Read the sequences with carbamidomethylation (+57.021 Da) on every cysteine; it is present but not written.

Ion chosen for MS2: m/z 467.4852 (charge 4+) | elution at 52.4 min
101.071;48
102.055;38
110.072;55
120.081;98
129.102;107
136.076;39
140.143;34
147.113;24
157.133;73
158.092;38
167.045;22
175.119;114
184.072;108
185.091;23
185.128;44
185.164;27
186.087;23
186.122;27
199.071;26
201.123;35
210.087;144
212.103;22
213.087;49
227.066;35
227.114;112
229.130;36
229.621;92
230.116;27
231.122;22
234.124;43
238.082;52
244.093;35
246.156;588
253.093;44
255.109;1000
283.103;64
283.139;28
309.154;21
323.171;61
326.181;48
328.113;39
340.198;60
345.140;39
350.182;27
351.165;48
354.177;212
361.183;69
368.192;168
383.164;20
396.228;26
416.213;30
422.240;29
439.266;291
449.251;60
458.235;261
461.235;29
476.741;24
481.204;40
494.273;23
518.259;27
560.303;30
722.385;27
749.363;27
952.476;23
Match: IKHDIDTETQDIPDAR
Reliability: fairly confident, 90%
Mods: none
Precursor mass error: -0.1 ppm
Intensity explained: 30%
Backbone bonds with an ion: 7 of 15
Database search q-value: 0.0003
Observed mass: 1865.912 Da
Residues whose order the peaks leave open: I1-D4, I5-D6, T7-E8, T9-I12
Fragment ions:
Imm-Q 101.07
Imm-E 102.06
Imm-H 110.07
y1-NH3 158.09
y1 175.12
y2-NH3 229.13
y4^2+ 229.62
y2 246.16
int TQD 345.14
y3 361.18
y4 458.24
b8^2+ 476.74
int HDID 481.20
b4 494.27
b9-H2O^2+ 518.26
b6 722.39
b8 952.48

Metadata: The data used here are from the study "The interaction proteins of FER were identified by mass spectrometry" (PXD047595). Organism(s): Arabidopsis thaliana. The sample: genotype: FER-GFP transgenic; treatment: FER-GFP pull-down. Protein cleavage by trypsin. Instrument: Q Exactive Plus, HCD.